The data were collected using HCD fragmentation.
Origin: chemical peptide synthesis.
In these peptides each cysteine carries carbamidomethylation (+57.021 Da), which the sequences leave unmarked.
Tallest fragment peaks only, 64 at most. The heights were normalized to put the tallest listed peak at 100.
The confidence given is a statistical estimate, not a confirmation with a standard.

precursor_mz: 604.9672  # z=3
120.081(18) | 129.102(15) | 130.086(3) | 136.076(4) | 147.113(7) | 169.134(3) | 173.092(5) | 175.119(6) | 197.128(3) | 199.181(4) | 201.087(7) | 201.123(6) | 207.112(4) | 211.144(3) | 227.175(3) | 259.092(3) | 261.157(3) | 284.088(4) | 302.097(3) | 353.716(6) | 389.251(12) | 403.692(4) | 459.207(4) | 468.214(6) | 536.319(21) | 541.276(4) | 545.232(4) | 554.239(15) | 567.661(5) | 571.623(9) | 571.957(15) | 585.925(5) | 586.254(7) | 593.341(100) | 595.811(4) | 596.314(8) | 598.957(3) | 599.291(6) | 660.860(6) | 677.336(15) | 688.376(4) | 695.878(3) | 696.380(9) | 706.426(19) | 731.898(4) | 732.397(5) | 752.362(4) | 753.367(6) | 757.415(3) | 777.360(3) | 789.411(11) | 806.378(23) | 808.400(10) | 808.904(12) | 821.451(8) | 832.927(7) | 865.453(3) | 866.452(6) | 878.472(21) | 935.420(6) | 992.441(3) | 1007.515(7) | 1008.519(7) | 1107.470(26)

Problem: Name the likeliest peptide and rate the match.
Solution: SNRFTAEEGDLGFTLR
Confidence in the match: 0.99

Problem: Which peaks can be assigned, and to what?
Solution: imm(F) = 120.081, internal-TA = 173.092, y(1) = 175.119, internal-AE = 201.087, internal-EE = 259.092, internal-EGD-H2O = 284.088, internal-EGD = 302.097, y(6)++ = 353.716, y(3) = 389.251, b(7)++ = 403.692, b(8)-H2O++ = 459.207, b(8)++ = 468.214, y(4) = 536.319, b(10)-H2O++ = 545.232, b(10)++ = 554.239, y(5) = 593.341, parent-NH3+++ = 599.291, b(6) = 677.336, y(6) = 706.426, b(7) = 806.378, y(7) = 821.451, y(8) = 878.472, b(8) = 935.420, b(9) = 992.441, y(9) = 1007.515, y(9) isotope = 1008.519, b(10) = 1107.470

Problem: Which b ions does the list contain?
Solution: b6, b7, b8, b9 and b10.

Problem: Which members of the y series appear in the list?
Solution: y1, y3, y4, y5, y6, y7, y8 and y9.

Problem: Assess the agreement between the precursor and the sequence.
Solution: The expected m/z is 604.9674, making the error -0.3 ppm.